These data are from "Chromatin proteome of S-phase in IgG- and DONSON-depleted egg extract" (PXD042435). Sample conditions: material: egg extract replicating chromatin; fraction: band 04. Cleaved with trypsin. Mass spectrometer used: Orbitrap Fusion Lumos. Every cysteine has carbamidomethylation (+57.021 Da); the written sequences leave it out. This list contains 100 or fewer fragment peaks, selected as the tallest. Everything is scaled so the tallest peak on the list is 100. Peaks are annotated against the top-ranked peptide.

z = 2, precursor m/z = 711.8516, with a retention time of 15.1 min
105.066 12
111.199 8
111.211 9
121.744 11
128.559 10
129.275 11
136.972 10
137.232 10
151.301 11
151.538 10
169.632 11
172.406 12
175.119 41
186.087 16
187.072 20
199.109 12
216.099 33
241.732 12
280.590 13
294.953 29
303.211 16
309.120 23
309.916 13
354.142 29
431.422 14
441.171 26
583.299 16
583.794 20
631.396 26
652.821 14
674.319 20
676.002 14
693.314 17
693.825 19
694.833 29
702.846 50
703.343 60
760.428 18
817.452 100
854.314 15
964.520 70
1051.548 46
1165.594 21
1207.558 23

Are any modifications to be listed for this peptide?
No modifications to list.

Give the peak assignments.
175.119: y1+
303.211: y2+
631.396: y5+
760.428: y6+
817.452: y7+
964.520: y8+
1051.548: y9+
1165.594: y10+
583.299: y10++
187.072: b2+
354.142: b4-H2O+
441.171: b5-H2O+
702.846: precursor-H2O++
703.343: precursor-NH3++
186.087: int AN

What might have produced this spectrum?
EGANSFGESLQKR [0.99]

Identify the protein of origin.
MGC83295 protein (nup205.S, Q642R6), residues 1965 to 1977 (shared; other genes: 2).

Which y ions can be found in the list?
y1, y2, y5, y6, y7, y8, y9 and y10.

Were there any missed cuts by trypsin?
Number missed: 1, directly after K12.

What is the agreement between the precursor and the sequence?
m/z (calc) = 711.8522; error = -0.9 ppm.